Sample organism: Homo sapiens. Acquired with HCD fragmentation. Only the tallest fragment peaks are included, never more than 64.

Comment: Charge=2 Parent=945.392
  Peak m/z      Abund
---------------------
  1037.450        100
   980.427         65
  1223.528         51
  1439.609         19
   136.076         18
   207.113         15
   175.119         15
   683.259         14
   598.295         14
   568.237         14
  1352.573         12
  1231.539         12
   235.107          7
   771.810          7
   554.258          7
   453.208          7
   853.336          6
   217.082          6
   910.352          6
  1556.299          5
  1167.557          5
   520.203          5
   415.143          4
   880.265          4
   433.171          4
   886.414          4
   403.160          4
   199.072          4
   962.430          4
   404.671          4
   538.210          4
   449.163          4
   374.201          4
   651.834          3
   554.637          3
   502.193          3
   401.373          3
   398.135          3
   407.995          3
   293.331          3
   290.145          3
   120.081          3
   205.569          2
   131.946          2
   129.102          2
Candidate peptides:
  AYSESEWGPSLDDYDR (0.99)
Modifications: none
Formula: C82H112N20O32
Explained intensity: 78%
From protein: Serine/threonine-protein kinase PAK 5 (PAK5, Q9P286)
Residues: 251-266
Fragment annotation: y(1) = 175.119; y(2) = 290.145; y(3) = 453.208; y(4) = 568.237; y(5) = 683.259; y(8) = 980.427; y(9) = 1037.450; y(10) = 1223.528; y(11) = 1352.573; y(12) = 1439.609; b(2) = 235.107; b(5) = 538.210; b(7) = 853.336; b(8) = 910.352; y(8)-H2O = 962.430; b(4)-H2O = 433.171; b(5)-H2O = 520.203; a(2) = 207.113; internal SE-H2O = 199.072; internal SE = 217.082; internal SEW = 403.160; Y immonium = 136.076